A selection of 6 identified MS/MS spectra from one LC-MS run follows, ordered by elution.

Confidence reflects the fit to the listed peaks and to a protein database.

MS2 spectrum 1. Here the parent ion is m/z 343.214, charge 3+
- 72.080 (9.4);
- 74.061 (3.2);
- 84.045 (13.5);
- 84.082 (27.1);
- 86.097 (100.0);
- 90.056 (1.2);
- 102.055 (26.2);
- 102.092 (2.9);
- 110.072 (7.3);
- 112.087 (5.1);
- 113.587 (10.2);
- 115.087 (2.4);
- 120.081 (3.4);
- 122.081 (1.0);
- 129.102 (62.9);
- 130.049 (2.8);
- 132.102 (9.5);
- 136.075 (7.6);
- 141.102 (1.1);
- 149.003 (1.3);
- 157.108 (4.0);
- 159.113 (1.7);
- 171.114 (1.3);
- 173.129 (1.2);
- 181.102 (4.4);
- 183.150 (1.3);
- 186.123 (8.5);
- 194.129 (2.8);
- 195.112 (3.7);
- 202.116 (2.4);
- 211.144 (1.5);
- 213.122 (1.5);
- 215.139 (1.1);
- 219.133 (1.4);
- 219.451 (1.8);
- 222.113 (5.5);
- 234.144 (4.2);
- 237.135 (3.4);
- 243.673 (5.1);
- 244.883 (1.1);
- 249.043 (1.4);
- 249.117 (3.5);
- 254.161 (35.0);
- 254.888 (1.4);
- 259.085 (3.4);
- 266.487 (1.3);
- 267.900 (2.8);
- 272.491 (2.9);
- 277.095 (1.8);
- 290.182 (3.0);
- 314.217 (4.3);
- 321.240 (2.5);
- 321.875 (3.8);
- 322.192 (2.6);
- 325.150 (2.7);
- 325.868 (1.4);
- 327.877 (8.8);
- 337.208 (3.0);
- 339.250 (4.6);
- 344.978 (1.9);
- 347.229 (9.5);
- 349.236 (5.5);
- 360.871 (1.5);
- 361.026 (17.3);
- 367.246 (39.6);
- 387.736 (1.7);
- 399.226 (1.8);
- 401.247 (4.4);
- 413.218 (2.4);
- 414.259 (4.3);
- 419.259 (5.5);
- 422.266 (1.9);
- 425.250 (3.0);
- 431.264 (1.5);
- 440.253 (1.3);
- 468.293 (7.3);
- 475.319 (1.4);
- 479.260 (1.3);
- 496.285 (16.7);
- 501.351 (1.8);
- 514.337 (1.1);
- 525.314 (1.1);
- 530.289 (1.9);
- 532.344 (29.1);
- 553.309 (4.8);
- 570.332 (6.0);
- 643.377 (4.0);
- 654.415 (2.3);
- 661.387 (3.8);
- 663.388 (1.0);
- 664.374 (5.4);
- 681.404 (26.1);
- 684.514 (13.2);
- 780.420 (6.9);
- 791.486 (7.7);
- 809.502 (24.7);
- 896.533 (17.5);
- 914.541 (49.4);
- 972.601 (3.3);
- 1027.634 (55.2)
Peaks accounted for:
84.05 → E-H2O immonium
84.08 → K-NH3 immonium
86.10 → L/I immonium
102.06 → E immonium
112.09 → R-NH3 immonium
132.10 → y1
183.15 → internal PL-CO
186.12 → internal GK
211.14 → internal PL
219.13 → y2
237.14 → b2-NH3
254.16 → b2
314.22 → internal GKK
322.19 → y6-H2O++
337.21 → p-H2O+++
339.25 → a3
347.23 → y3
349.24 → b3-H2O
367.25 → b3
387.74 → y7++
401.25 → internal GKKS
440.25 → b8-NH3++
468.29 → a4
475.32 → y4
479.26 → b4-NH3
496.29 → b4
514.34 → y5-H2O
525.31 → a5
532.34 → y5
553.31 → b5
643.38 → y6-H2O
661.39 → y6
663.39 → b6-H2O
664.37 → b6-NH3
681.40 → b6
791.49 → b7-H2O
809.50 → b7
896.53 → b8
What it could be:
1. RPLEGKKSL 99%
PTMs: none; Monoisotopic mass: 1026.6186 Da; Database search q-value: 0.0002

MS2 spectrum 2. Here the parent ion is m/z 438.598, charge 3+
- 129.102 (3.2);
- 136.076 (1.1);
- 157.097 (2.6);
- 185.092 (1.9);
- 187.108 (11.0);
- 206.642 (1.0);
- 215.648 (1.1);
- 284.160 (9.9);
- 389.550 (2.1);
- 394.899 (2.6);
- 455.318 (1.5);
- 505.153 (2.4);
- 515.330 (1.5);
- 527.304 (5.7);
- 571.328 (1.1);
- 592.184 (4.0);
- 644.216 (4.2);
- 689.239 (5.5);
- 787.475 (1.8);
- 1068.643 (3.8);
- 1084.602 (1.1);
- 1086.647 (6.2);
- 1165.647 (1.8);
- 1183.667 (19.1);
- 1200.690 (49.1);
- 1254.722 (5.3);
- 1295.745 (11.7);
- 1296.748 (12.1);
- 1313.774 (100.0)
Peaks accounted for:
206.64 → b3++
515.33 → y4
527.30 → b4
787.48 → y7
1068.64 → b9
1165.65 → b10-NH3
1313.77 → p
What it could be:
1. RVRDGSKIRNL 90%
PTMs: none; Monoisotopic mass: 1312.7688 Da; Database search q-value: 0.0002

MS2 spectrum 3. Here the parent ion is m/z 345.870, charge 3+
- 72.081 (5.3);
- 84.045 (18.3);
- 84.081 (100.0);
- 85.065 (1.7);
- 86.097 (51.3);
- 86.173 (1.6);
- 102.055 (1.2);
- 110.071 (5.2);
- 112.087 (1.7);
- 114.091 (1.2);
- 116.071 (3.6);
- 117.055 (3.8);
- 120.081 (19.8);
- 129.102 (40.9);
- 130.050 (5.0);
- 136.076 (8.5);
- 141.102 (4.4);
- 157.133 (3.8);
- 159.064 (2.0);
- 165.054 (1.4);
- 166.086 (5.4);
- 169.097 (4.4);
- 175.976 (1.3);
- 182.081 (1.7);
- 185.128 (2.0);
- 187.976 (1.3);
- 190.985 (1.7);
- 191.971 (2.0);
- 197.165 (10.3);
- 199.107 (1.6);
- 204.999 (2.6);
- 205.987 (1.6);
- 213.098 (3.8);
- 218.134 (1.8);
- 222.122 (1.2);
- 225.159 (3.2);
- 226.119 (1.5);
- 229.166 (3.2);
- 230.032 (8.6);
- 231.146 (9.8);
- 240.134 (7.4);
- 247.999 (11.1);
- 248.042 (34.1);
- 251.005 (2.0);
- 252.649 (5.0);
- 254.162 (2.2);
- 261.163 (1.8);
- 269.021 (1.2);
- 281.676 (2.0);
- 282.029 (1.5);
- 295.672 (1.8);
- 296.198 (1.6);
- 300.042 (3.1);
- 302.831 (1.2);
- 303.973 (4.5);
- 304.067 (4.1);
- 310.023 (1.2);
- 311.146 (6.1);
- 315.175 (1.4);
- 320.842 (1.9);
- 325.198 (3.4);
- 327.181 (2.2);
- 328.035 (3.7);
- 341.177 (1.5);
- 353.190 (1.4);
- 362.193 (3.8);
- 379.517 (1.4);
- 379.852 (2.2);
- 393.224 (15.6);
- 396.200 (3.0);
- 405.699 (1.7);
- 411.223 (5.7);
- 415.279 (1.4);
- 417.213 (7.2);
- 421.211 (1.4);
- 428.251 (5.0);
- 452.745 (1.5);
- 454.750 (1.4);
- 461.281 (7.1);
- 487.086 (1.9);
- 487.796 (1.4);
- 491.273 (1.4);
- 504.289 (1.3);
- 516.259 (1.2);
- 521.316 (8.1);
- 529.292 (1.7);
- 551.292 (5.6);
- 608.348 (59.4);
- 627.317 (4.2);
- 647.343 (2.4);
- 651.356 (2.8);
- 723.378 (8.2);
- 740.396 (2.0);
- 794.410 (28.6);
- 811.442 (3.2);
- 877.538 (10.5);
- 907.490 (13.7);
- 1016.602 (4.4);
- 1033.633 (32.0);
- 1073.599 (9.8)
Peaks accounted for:
84.08 → K-NH3 immonium
86.10 → L/I immonium
112.09 → R-NH3 immonium
120.08 → F immonium
166.09 → y1
225.16 → b2-NH3
252.65 → y4-NH3++
261.16 → y4++
295.67 → y5-H2O++
296.20 → b3-NH3
353.19 → y6-H2O++
362.19 → y6++
393.22 → y3
411.22 → b4-NH3
428.25 → b4
504.29 → y4-NH3
521.32 → y4
608.35 → y5
723.38 → y6
794.41 → y7
907.49 → y8
What it could be:
1. KIADSKRAF 99%
PTMs: none; Monoisotopic mass: 1034.5873 Da; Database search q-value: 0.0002

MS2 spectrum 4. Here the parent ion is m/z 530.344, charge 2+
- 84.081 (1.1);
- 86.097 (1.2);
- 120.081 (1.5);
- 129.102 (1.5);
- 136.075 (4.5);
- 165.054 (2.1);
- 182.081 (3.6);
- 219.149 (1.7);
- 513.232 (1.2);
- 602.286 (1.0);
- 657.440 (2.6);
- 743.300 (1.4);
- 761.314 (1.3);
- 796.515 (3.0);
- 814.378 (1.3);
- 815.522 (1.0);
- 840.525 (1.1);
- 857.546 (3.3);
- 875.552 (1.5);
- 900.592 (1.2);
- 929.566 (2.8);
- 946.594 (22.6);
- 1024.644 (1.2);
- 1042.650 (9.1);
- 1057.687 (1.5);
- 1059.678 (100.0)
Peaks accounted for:
84.08 → K-NH3 immonium
86.10 → L/I immonium
120.08 → F immonium
219.15 → a2
657.44 → y6
796.52 → y7-NH3
840.53 → b7-NH3
857.55 → b7
1059.68 → p
What it could be:
1. FVRKAVRAI 90%
PTMs: none; Monoisotopic mass: 1058.6713 Da; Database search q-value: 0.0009

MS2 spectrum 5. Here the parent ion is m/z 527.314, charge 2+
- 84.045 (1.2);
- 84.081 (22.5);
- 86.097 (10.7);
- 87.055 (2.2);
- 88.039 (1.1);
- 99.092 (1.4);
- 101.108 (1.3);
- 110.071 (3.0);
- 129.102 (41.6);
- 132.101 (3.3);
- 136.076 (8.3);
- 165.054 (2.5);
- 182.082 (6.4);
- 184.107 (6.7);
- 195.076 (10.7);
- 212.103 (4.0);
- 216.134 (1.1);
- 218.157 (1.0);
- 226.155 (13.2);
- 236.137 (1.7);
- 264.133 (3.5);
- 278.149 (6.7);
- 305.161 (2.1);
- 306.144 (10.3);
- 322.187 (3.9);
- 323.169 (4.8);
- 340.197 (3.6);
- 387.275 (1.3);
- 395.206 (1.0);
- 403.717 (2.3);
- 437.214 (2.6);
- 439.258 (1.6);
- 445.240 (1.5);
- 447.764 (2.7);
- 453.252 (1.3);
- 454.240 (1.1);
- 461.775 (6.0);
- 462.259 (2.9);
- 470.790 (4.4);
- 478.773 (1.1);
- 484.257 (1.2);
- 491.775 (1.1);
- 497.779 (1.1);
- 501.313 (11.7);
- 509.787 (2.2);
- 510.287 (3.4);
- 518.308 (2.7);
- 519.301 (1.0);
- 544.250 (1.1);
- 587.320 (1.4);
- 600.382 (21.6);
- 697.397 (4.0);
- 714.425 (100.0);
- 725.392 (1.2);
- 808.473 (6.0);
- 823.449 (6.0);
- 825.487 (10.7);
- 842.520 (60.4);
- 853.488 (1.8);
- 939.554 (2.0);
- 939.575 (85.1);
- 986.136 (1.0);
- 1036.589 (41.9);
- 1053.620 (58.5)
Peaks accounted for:
84.08 → K-NH3 immonium
86.10 → L/I immonium
87.06 → a1
101.11 → K immonium
132.10 → y1
184.11 → a2
195.08 → b2-NH3
212.10 → b2
226.16 → internal PK
322.19 → b3-H2O
323.17 → b3-NH3
340.20 → b3
387.28 → y3
403.72 → b7-NH3++
437.21 → b4-NH3
453.25 → b8-NH3++
454.24 → b4
461.78 → y8-NH3++
501.31 → y4
518.31 → p-H2O++
600.38 → y5
697.40 → y6-NH3
714.43 → y6
823.45 → b7
825.49 → y7-NH3
842.52 → y7
939.58 → y8
1053.62 → p
What it could be:
1. NPKNVNRVL 99%
PTMs: none; Monoisotopic mass: 1052.6091 Da; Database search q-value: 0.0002

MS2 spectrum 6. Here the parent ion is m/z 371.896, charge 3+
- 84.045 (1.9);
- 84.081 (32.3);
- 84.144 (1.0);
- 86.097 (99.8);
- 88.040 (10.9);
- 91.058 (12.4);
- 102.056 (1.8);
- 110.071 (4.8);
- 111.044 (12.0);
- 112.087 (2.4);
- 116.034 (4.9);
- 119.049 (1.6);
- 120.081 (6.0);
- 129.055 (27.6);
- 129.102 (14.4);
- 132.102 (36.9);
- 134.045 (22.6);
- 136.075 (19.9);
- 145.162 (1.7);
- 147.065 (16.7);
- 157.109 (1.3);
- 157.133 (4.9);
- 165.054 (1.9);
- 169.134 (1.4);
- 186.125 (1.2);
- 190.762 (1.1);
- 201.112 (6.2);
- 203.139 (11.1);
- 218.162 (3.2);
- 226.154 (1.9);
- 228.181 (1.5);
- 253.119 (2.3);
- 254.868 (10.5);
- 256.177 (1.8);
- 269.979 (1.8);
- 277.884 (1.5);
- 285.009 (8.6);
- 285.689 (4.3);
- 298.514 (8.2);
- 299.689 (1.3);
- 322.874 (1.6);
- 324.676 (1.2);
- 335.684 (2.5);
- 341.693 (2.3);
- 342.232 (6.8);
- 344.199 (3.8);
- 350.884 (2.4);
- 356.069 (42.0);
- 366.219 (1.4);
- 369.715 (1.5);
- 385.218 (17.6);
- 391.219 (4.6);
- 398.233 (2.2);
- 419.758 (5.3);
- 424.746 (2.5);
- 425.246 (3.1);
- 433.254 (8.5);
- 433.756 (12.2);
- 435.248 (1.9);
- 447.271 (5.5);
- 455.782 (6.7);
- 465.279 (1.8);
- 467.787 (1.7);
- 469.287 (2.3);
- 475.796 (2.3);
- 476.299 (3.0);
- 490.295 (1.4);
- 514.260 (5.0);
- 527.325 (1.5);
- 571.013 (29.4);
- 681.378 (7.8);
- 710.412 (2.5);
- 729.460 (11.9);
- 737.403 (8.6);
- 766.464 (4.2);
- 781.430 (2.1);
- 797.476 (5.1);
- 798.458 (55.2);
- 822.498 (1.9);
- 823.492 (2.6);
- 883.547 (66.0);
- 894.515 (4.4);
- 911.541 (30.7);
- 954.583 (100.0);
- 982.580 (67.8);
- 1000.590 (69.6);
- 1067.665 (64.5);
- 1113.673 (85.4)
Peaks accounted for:
84.05 → E-H2O immonium
84.08 → K-NH3 immonium
86.10 → L/I immonium
102.06 → E immonium
112.09 → R-NH3 immonium
120.08 → b2-NH3++
132.10 → y1
203.14 → y2
228.18 → a2
256.18 → b2
335.68 → b5++
366.22 → p-NH3+++
385.22 → b3
391.22 → b6-NH3++
447.27 → b7-H2O++
514.26 → b4
729.46 → y6
781.43 → b6-NH3
798.46 → b6
883.55 → a7
894.52 → b7-NH3
911.54 → b7
954.58 → a8
982.58 → b8
1113.67 → p
What it could be:
1. RVEERKIAL 99%
PTMs: none; Monoisotopic mass: 1112.6666 Da; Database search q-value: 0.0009

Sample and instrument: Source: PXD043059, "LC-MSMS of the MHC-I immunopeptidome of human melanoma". The sample under study is from Homo sapiens. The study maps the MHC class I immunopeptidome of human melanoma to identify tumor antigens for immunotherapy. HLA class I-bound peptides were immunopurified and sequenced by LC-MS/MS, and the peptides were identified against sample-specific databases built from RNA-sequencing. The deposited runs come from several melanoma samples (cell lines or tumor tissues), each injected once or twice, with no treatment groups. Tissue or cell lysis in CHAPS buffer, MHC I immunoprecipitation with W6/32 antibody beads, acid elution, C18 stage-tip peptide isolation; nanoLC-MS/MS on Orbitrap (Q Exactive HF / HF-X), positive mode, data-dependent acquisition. Experimental condition: extract: MHC class I immunoprecipitated peptides. Protease: none.